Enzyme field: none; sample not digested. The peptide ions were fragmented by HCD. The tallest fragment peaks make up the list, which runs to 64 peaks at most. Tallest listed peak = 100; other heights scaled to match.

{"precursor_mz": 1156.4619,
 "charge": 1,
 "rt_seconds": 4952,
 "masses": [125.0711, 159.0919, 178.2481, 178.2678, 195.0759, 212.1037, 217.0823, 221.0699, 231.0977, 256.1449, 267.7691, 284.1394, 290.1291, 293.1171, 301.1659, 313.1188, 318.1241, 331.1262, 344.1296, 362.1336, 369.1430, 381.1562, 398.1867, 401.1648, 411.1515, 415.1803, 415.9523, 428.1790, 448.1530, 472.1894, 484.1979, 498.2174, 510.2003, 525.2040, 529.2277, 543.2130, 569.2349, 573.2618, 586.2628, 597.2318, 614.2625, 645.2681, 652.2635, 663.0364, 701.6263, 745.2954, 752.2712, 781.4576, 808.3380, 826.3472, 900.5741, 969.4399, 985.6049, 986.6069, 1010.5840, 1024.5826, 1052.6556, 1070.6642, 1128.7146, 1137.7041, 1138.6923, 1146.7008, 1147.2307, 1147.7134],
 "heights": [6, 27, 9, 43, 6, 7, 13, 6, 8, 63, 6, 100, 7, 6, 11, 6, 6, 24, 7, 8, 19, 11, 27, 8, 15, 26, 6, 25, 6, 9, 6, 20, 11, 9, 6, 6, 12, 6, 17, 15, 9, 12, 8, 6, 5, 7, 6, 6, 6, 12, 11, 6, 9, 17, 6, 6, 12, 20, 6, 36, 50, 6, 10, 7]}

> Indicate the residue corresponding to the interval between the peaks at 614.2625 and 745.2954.
Observed difference: 131.0329. Matching residue: methionine (M). Residue mass: 131.0405.

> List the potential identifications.
1. SENPWMTEY (prob. 99%)

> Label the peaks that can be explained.
543.21: y4
826.35: y6 +PW
217.08: b2 +SE
331.13: b3 +N
428.18: b4 +P
614.26: b5 +W
745.30: b6 +M
525.20: y4-H2O
808.34: y6-H2O
411.15: b4-NH3
597.23: b5-NH3
586.26: a5
159.09: W immonium

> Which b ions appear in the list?
b2, b3, b4, b5 and b6.

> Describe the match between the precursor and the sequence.
From the calculated m/z, 1156.4616, an error of +0.3 ppm follows.